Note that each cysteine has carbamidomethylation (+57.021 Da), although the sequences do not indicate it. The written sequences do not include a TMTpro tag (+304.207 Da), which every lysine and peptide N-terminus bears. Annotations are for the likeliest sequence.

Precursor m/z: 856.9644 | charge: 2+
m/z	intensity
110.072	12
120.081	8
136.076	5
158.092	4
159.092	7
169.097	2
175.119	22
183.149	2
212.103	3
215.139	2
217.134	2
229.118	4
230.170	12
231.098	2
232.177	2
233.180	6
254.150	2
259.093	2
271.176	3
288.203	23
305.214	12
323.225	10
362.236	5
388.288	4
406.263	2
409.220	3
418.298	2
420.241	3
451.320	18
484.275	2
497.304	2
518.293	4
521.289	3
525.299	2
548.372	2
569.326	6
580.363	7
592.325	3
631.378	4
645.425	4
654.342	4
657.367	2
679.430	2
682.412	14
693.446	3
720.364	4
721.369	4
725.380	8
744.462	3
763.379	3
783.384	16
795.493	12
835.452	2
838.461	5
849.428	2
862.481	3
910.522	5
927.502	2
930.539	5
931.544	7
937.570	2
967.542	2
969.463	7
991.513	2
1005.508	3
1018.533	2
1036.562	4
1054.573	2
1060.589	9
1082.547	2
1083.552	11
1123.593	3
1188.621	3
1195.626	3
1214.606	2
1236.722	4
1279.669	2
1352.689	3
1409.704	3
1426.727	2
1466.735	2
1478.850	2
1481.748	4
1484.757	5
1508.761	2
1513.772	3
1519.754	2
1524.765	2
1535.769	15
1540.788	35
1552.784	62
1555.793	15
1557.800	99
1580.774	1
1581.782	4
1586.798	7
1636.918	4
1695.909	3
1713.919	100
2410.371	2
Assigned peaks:
imm Y: 136.076
y1-NH3: 158.092
imm W: 159.092
y1: 175.119
y2-NH3: 271.176
y2: 288.203
cleaved tag: 305.214
b1: 362.236
a2: 497.304
y4: 518.293
y8-H2O++: 521.289
b2: 525.299
y5: 631.378
b3: 654.342
y6: 744.462
b4: 783.384
y7: 930.539
b5: 969.463
b6: 1082.547
y9: 1188.621
b7: 1195.626
Best candidate: GYEEWLLTEIR (firm, 99%)
Mods: only the fixed ones
Elemental formula: C73[13C]7H122N16[15N]2O23
Bond coverage: 9 of 10
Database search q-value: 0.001
Protein's organism: Python bivittatus
Measured neutral mass: 1711.914 Da
Residues the ladder does not order: T8-E9

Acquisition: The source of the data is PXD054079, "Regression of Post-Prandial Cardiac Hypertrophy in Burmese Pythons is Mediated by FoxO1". Sampled organism(s): Python bivittatus. Recorded for this sample: material: heart ventricle tissue; mixed: pooled feeding timepoints (TMT multiplex). Proteolytic enzyme: trypsin. Acquisition instrument: Q Exactive HF-X. Where isotope peaks gave a fragment's charge, it was converted to its singly charged m/z.